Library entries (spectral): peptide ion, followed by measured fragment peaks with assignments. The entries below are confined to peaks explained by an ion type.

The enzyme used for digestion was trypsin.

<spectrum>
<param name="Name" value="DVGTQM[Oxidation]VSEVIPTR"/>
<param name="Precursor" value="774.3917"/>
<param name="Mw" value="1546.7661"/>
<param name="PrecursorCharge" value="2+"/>
<productMz>101.0712 159.0759 175.1187 187.1077 199.0712 215.1023 217.0818 230.1129 269.1240 272.1228 287.1338 355.1593 356.1916 373.1740 373.2185 483.2178 486.3023 501.2298 579.3004 585.3697 588.3043 630.2509 648.2621 658.3333 714.4130 729.3216 783.4338 801.4445 900.5131 983.5490 1047.5487 1111.6025 1158.5782 1175.5967 1269.6740 1333.6724</productMz>
<abundance>2.59 2.33 12.66 19.42 1.58 11.54 1.63 5.45 2.03 6.07 5.65 3.05 7.21 4.20 100.00 2.97 24.23 1.63 5.83 13.45 2.31 2.98 5.89 7.63 14.64 2.55 1.82 58.45 36.38 15.10 23.00 6.51 5.47 7.95 2.84 5.40</abundance>
<annotation>"imm Q" "int. GT" "y1" "a2" "int. SE-H2O" "b2" "int. SE" "int. TQ" "int. GTQ-H2O" "b3" "int. GTQ" "b4-H2O" "y3-NH3" "b4" "y3" "b5-H2O" "y4" "b5" "y10-H2O^2" "y5" "y10^2" "b6-H2O" "b6" "y12-H2O^2" "y6" "b7-H2O" "y7-H2O" "y7" "y8" "y9-CH4SO" "y9" "y10-CH4SO" "y10-NH3" "y10" "y12-CH4SO" "y12"</annotation>
</spectrum>
Match confidence: 99%

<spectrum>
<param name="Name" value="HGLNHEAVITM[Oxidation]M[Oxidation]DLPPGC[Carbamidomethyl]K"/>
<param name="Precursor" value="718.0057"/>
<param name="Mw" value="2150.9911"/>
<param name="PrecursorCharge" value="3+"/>
<productMz>110.0711 129.1020 249.0886 307.1419 344.6618 380.1799 429.7140 461.2142 511.1508 527.7702 558.2700 610.2955 671.3495 741.3234 759.3486 830.4236 858.4230 971.4954 1072.5380 1117.4945 1181.4883</productMz>
<abundance>26.78 7.84 5.70 5.16 33.36 78.01 32.76 19.98 5.56 20.71 100.00 7.75 18.49 17.04 7.00 6.14 30.51 22.05 7.49 16.97 16.48</abundance>
<annotation>"imm H" "y1-H2O" "int. TM[Oxidation]" "y2" "b6^2" "b7^2" "b8^2" "y4" "int. TM[Oxidation]M[Oxidation]D" "b10-H2O^2" "y5" "b11^2" "y6" "b13^2" "b7" "a8" "b8" "b9" "b10" "y10-CH4SO" "y10"</annotation>
</spectrum>
Match confidence: 99%

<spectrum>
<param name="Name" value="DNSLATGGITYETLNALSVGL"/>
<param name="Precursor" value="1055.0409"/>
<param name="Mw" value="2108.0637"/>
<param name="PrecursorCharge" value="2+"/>
<productMz>136.0756 173.0918 173.1284 185.1284 201.1231 202.0826 212.0661 215.1384 228.1341 230.0768 254.1492 265.1170 272.1591 297.1562 299.0981 315.1653 317.1086 329.1803 375.2218 386.2034 400.2195 412.1818 430.1929 483.2189 484.2045 488.3069 501.2295 559.3445 584.2651 602.2748 673.3886 698.3093 699.2936 716.3220 786.4664 811.3892 812.3792 887.5150 1016.5605 1179.6279 1280.6703 1393.7576 1450.7781 1507.8002 1608.8463 1679.8739</productMz>
<abundance>32.76 7.09 6.26 5.18 18.05 6.35 4.83 7.90 6.40 42.90 6.60 4.98 7.07 12.81 92.82 5.95 60.74 5.90 31.03 5.97 6.53 48.22 16.67 7.18 7.76 23.05 14.87 18.14 6.02 6.59 39.11 13.62 7.52 13.11 15.01 7.81 6.53 40.60 35.55 42.82 100.00 16.41 36.47 63.67 62.94 29.64</abundance>
<annotation>"imm Y" "int. AT" "int. SL-CO" "int. LA" "int. SL" "a2" "b2-H2O" "int. IT" "int. LN" "b2" "int. SLA-H2O" "int. TY" "int. SLA" "int. NSL-H2O" "b3-H2O" "int. NSL" "b3" "int. TLN" "y4" "int. NSLA" "int. TLNA" "b4-H2O" "b4" "b5-H2O" "b5-NH3" "y5" "b5" "y6" "b6-H2O" "b6" "y7" "b8-H2O" "b8-NH3" "b8" "y8" "b9-H2O" "b9-NH3" "y9" "y10" "y11" "y12" "y13" "y14" "y15" "y16" "y17"</annotation>
</spectrum>
Match confidence: 99%